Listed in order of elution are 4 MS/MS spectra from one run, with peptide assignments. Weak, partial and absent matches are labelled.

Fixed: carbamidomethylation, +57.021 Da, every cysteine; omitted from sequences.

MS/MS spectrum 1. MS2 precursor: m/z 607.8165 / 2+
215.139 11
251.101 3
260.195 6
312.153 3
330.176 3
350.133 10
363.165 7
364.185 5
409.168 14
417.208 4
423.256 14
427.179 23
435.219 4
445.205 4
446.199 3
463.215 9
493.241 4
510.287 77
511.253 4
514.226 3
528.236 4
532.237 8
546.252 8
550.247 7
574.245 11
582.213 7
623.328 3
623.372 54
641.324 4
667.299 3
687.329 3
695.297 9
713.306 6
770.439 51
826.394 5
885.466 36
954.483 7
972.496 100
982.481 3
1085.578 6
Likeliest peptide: ELSDFISYLK - 99%
Monoisotopic mass: 1213.6231 Da
Backbone bonds with an ion: 8 of 9
Measured neutral mass: 1213.618 Da
Ion assignments: 215.14 (a2) | 251.10 (int(SY)) | 260.20 (y2) | 312.15 (b3-H2O) | 350.13 (int(SDF)) | 364.19 (int(ISY)) | 423.26 (y3) | 427.18 (b4-H2O) | 463.22 (int(LSDF)) | 510.29 (y4) | 511.25 (int(FISY)) | 574.25 (b5-H2O) | 623.37 (y5) | 687.33 (b6-H2O) | 770.44 (y6) | 885.47 (y7) | 954.48 (y8-H2O) | 972.50 (y8) | 1085.58 (y9)

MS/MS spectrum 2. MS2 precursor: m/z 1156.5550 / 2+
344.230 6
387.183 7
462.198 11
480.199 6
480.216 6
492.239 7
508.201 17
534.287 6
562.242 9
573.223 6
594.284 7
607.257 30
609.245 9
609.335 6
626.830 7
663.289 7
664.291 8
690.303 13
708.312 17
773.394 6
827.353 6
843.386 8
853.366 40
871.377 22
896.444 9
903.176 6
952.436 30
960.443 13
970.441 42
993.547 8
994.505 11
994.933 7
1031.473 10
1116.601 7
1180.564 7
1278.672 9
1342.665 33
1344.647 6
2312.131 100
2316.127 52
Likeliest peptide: DGTYAVTYVPLTAGM(+15.99)YTLTMK - 60%; alternatively DGTYAVTYVPLTAGMYTLTM(+15.99)K - 30%
Too few site-determining ions to place the modification firmly.
Measured neutral mass: 2311.095 Da
Ion assignments, assuming the first: 508.20 (b5) | 607.26 (b6) | 690.30 (b7-H2O) | 708.31 (b7) | 853.37 (b8-H2O) | 871.38 (b8) | 896.44 (y8-CH4SO) | 952.44 (b9-H2O) | 960.44 (y8) | 970.44 (b9) | 1031.47 (y9) | 1180.56 (b11) | 1342.67 (y12)

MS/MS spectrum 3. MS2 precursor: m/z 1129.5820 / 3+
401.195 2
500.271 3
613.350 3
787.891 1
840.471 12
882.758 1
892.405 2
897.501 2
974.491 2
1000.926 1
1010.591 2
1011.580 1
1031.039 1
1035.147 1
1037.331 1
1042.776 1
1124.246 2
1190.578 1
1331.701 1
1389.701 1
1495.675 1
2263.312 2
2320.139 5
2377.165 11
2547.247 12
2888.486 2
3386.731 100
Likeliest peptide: AITDVINIGIGGSDLGPLM(+15.99)VTEALKPYSSEGPR - 90%
Monoisotopic mass: 3385.7439 Da
Backbone bonds with an ion: 9 of 32
Measured neutral mass: 3385.724 Da
Ion assignments: 500.27 (b5) | 613.35 (b6) | 840.47 (b8) | 892.41 (y8) | 897.50 (b9) | 974.49 (y18(2+)) | 1010.59 (b10) | 1031.04 (y19(2+)) | 2320.14 (y22) | 2377.17 (y23) | 2547.25 (y25) | 3386.73 (prec)

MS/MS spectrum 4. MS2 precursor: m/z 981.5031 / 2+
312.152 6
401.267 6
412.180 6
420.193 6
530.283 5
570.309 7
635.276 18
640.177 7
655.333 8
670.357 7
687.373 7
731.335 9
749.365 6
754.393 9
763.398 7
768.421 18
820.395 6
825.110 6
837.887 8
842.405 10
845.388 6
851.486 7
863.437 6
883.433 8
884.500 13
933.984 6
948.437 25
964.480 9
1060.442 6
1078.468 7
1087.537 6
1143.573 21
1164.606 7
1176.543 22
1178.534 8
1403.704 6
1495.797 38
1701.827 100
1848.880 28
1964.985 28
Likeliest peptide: IFPVETVVEEAIQCAEK - 90%
Monoisotopic mass: 1960.9816 Da
Backbone bonds with an ion: 7 of 16
Measured neutral mass: 1960.992 Da
Ion assignments: 635.28 (y5) | 687.37 (b6) | 731.34 (y6-NH3) | 768.42 (b7-H2O) | 842.41 (y15-H2O(2+)) | 948.44 (y8) | 1060.44 (y9-NH3) | 1143.57 (b10) | 1176.54 (y10) | 1701.83 (y15) | 1848.88 (y16)

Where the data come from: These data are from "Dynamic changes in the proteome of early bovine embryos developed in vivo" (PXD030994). This one is from Bos taurus. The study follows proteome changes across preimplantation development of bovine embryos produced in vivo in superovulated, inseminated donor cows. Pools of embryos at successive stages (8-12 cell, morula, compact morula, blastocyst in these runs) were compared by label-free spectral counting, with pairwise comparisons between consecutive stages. Peptides were produced with trypsin as the protease. MS/MS acquired on timsTOF Pro.